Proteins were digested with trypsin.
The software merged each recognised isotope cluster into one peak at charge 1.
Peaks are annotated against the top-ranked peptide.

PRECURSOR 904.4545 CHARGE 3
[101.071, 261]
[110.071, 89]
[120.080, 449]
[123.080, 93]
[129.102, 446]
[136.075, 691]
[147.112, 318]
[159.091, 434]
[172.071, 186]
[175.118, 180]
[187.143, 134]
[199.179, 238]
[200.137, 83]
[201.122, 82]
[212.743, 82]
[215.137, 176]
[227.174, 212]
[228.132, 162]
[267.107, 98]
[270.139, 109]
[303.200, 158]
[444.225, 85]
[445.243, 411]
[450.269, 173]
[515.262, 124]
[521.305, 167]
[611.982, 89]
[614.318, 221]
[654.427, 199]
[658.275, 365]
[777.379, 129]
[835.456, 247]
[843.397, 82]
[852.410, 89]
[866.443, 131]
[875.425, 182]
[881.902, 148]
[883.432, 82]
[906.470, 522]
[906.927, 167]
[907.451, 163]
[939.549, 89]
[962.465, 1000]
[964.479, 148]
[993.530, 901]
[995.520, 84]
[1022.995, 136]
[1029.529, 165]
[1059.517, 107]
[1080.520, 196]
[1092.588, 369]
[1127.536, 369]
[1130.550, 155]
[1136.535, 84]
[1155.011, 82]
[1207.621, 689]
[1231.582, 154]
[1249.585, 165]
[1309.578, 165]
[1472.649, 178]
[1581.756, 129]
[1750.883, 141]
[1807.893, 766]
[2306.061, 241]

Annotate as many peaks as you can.
y1+ +K = 147.112, y3+ +GV = 303.200, y4+ +F = 450.269, y5+ +A = 521.305, y8+ +SQV = 835.456, y10+ +SA = 993.530, y11+ +V = 1092.588, y12+ +D = 1207.621, b2+ +TL = 215.137, b4+ +HY = 515.262, b5+ +V = 614.318, b6+ +Y = 777.379, b8+ +GQ = 962.465, b9+ +P = 1059.517, b10+ +A = 1130.550, y1-H2O+ = 129.102, y9-NH3++ = 445.243, y17-H2O++ = 866.443, a2+ = 187.143, internal QV-CO = 200.137, internal QV = 228.132, immonium Q = 101.071, immonium H = 110.071, immonium F = 120.080, immonium Y = 136.075

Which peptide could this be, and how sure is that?
1. TLHYVYGQPATC(cam)LDVSASQVAFGVK [very strong, 99%]

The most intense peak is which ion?
That peak, m/z 962.465, is b8+: the first 8 residues (TLHYVYGQ), charge 1+.

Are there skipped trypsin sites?
No site was missed.

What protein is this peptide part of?
F-box/WD repeat-containing protein 8 (Fbxw8, Q8BIA4, Mus musculus), residues 379 to 403.